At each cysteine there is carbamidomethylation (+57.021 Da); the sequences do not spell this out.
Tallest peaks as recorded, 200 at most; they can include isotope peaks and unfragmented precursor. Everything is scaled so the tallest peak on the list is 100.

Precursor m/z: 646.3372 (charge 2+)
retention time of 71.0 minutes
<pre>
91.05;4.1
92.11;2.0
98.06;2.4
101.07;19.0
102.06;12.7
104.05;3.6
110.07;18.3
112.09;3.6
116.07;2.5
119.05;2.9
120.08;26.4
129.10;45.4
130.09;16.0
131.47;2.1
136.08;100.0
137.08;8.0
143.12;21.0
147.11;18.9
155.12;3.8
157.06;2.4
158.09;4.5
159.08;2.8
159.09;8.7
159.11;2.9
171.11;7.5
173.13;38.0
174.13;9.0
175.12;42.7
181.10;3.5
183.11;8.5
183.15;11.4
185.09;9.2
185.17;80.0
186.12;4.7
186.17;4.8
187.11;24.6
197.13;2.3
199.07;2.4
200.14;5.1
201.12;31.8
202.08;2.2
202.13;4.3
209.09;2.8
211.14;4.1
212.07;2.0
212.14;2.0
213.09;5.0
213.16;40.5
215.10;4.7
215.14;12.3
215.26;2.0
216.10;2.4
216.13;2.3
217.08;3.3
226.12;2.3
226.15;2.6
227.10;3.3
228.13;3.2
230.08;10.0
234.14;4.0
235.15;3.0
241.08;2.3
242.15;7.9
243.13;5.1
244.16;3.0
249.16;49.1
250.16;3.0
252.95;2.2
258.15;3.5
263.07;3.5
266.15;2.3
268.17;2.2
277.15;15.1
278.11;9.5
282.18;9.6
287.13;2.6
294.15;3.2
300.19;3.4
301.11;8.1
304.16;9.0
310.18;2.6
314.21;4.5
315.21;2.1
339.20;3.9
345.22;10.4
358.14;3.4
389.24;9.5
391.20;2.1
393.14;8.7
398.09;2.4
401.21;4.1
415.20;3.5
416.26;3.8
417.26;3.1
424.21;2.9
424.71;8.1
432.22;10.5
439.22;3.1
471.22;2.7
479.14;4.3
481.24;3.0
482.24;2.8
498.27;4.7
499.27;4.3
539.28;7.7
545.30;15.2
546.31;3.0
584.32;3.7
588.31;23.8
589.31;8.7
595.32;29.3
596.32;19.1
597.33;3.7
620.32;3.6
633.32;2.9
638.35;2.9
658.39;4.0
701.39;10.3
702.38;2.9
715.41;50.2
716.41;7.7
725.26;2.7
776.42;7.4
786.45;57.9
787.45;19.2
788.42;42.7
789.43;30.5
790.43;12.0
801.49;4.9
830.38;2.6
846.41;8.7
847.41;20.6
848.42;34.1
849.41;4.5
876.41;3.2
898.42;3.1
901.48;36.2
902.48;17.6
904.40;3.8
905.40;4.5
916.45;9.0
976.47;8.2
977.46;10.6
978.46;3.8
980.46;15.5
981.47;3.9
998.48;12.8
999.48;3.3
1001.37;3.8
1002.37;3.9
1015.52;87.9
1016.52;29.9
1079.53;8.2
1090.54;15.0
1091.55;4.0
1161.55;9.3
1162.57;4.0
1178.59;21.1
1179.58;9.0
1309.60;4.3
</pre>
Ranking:
- IYNDAGLLQER: confident
Elemental formula: C56H90N16O19; Calculated mass: 1290.6568 Da; Mass error: +2.3 ppm; Source protein: Teneurin-a (MEDL_68533, A0A8S3VRM1); Protein's organism: Mytilus edulis
Peaks accounted for: [(101.07, "Q immonium"), (102.06, "E immonium"), (112.09, "R-NH3 immonium"), (136.08, "Y immonium"), (137.08, "Y immonium isotope"), (158.09, "y1-NH3"), (175.12, "y1"), (242.15, "int. AGL"), (249.16, "a2"), (250.16, "a2 isotope"), (277.15, "b2"), (287.13, "y2-NH3"), (301.11, "int. NDA"), (304.16, "y2"), (358.14, "int. NDAG"), (391.20, "b3"), (393.14, "int. YND"), (415.20, "y3-NH3"), (432.22, "y3"), (545.30, "y4"), (546.31, "y4 isotope"), (658.39, "y5"), (715.41, "y6"), (716.41, "y6 isotope"), (786.45, "y7"), (787.45, "y7 isotope"), (901.48, "y8"), (902.48, "y8 isotope"), (998.48, "y9-NH3"), (999.48, "y9-NH3 isotope"), (1015.52, "y9"), (1016.52, "y9 isotope"), (1161.55, "y10-NH3"), (1162.57, "y10-NH3 isotope"), (1178.59, "y10")]

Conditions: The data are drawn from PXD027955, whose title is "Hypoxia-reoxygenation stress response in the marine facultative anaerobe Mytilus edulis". Taxonomy: Mytilus edulis. Conditions of this sample: material: digestive gland mitochondria; extract: phosphoprotein enrichment; treatment: normoxic control. Digestion protease: trypsin. Spectra were acquired on Q Exactive.